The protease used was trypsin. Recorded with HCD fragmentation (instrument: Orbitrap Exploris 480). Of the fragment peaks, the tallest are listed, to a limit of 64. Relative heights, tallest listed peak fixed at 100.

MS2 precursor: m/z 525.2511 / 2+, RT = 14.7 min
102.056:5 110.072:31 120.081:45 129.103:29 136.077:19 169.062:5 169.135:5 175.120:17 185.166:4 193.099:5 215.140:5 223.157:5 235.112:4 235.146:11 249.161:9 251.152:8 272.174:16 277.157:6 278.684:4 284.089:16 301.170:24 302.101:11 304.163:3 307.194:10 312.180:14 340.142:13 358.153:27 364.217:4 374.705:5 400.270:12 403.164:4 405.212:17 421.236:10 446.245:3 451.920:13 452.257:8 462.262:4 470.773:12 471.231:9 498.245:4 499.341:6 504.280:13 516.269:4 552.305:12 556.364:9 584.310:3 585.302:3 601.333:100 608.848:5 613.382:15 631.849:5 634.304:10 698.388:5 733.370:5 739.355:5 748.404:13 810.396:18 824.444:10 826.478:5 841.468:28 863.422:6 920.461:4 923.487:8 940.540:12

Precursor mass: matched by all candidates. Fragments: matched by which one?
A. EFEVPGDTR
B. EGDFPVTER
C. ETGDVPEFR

B, peptide EGDFPVTER. b and y ions that find a matching peak: 2 for A, 11 for B and 2 for C.

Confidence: 99%
Fragment ions: 601.333: y5+; 120.081: imm F; 301.170: y5++; 175.120: y1+; 405.212: y3+; 284.089: b3-H2O+; 748.404: y6+; 504.280: y4+; 302.101: b3+; 863.422: y7+; 374.705: y6++; 169.062: b2-H2O+; 102.056: a1+; 920.461: y8+; 584.310: y5-NH3+; 304.163: y2+
Looks chimeric with: GYHLYVGGNGGVKPR (3+, m/z 525.28): 272.174: y2+; 358.153: b3+; 400.270: y3+; 499.341: y4+; 613.382: y6+; 634.304: b5+; 733.370: b6+; 841.468: y9+; 940.540: y10+